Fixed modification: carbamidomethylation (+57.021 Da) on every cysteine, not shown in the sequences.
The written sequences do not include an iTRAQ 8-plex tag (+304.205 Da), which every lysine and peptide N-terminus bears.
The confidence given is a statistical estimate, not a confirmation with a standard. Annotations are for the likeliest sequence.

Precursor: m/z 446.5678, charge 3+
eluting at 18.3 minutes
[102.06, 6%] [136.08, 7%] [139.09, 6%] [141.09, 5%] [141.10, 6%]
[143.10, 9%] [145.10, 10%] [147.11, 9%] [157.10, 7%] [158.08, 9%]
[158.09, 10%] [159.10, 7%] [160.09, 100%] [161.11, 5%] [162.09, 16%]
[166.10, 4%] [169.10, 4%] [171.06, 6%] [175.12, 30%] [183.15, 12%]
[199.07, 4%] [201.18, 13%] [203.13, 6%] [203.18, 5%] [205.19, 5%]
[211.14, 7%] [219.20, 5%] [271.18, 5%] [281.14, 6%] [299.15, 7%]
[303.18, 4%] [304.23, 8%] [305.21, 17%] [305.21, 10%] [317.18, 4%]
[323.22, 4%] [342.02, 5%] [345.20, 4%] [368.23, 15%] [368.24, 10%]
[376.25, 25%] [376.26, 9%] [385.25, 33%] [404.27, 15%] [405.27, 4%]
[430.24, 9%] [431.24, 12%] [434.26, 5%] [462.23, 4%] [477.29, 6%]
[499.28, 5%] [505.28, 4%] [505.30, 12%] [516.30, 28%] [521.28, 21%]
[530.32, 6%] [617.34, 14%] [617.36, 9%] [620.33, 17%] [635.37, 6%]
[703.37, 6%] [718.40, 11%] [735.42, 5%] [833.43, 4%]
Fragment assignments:
- 175.12: y1+ +R
- 385.25: y3+ +PI
- 516.30: y4+ +M
- 617.34: y5+ +T
- 718.40: y6+ +T
- 833.43: y7+ +D
- 376.25: b1+ +A
- 505.30: b2+ +E
- 620.33: b3+ +D
- 158.09: y1-NH3+
- 271.18: y2-NH3+
- 368.23: y3-NH3+
- 499.28: y4-NH3+
- 703.37: b4-H2O+
- 102.06: immonium E
Peptide call: AEDTTMPIR
Certainty: almost certain
Mods: only the fixed ones | Calculated mass: 1336.6964 Da | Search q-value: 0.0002 | Organism: Mus musculus | Measured neutral mass: 1336.682 Da | Order taken from the database: P7-I8

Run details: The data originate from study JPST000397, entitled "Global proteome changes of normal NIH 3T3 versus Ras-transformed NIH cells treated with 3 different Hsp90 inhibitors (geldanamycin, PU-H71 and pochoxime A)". The origin of the sample is Mus musculus. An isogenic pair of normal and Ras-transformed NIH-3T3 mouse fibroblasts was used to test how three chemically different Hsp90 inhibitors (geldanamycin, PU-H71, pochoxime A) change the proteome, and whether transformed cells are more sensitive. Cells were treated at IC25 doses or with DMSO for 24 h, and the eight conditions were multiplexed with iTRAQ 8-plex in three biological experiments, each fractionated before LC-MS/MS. The sample: material: cultured fibroblast cells; time: 24 h treatment; medium: DMEM with 10% fetal bovine serum; mixed in run: normal NIH-3T3 and Ras-transformed NIH-3T3 cells treated with vehicle (DMSO), geldanamycin, PU-H71 or pochoxime A. Enzyme used for proteolysis: trypsin. Acquisition instrument: TripleTOF 5600.